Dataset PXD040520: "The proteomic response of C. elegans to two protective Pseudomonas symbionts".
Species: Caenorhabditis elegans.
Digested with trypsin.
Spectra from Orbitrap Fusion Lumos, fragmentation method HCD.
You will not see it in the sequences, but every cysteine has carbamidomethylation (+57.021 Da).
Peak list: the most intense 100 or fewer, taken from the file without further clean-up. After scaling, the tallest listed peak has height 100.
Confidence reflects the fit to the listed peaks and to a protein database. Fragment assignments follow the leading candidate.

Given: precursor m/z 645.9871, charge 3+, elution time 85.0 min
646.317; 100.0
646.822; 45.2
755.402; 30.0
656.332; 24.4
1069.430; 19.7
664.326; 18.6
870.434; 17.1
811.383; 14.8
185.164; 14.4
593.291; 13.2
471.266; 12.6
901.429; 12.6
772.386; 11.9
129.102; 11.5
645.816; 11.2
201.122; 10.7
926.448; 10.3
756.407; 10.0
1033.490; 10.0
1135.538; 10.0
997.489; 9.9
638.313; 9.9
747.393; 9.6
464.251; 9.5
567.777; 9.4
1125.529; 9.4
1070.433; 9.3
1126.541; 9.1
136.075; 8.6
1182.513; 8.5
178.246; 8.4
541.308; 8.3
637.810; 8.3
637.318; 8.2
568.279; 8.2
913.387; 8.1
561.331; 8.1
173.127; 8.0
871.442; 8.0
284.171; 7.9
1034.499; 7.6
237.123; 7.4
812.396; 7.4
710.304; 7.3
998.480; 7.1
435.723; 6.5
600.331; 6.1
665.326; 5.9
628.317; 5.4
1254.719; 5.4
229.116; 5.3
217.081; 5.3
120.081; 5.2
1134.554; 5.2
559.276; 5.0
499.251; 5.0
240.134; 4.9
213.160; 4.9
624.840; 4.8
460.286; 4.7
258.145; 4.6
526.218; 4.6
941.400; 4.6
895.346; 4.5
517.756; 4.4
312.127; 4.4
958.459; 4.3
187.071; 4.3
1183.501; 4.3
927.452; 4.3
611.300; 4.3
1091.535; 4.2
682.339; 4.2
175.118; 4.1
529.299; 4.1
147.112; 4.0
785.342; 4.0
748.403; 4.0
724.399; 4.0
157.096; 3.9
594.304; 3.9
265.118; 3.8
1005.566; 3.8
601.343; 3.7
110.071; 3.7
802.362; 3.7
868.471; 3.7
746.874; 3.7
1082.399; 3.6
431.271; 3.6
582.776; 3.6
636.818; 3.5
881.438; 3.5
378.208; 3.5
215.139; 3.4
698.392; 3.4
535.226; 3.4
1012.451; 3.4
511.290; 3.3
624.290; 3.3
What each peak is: y1 +K (147.112), y4 +GM(ox)L (464.251), y5 +E (593.291), y6 +A (664.326), y7 +F (811.383), y10 +DAQ (1125.529), b2 +LV (213.160), b7 (724.399), b9 +SD (926.448), b10 +A (997.489), b10++ (499.251), b12++ +QF (636.818), y1-H2O (129.102), y5-CH4SO (529.299), y6-CH4SO (600.331), a2 (185.164), Imm-H (110.071), Imm-F (120.081), y6 M+1 (665.326), b9 M+1 (927.452), y10 M+1 (1126.541)
Suggested sequence: LVSSHLSSDAQFAEGM(ox)LK (secure, 99%)
Bonds covered: 10 of 17; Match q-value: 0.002; Protein's organism: Caenorhabditis elegans; Order not fixed by the main ion series: L1-V2, S3-S7, G15-L17